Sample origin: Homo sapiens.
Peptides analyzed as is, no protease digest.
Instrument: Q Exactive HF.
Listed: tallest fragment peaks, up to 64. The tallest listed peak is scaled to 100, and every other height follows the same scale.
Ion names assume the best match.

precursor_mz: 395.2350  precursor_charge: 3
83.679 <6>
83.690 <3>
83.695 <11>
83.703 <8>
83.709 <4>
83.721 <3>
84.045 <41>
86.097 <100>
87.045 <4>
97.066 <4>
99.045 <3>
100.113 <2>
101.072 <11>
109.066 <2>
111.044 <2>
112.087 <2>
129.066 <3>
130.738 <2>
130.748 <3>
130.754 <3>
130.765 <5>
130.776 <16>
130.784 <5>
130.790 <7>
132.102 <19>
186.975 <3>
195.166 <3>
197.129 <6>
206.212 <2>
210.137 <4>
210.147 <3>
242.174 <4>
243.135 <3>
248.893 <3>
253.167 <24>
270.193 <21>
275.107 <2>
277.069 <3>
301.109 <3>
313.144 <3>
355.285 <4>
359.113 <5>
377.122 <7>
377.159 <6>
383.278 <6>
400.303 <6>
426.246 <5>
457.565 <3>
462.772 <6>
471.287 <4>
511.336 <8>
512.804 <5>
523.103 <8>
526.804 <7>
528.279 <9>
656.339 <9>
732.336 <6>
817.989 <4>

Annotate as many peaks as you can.
86.097 imm(L/I) | 84.045 imm(E-H2O) | 253.167 b2-NH3 | 270.193 b2 | 132.102 y1 | 101.072 imm(Q) | 528.279 y4-NH3 | 656.339 y5-NH3 | 511.336 b4 | 526.804 b8++ | 383.278 b3 | 462.772 b7++ | 355.285 a3 | 243.135 y2-NH3 | 112.087 imm(R-NH3)

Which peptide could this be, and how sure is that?
LRIQQREQL [0.99]

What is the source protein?
TRAF3-interacting JNK-activating modulator (TRAF3IP3, Q9Y228), residues 49 to 57.

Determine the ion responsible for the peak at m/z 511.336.
The signal at m/z 511.336 is annotated b4: the first 4 residues (LRIQ), charge 1+.

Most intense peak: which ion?
The ion at m/z 86.097 is imm(L/I), corresponding to the immonium ion of leucine or isoleucine.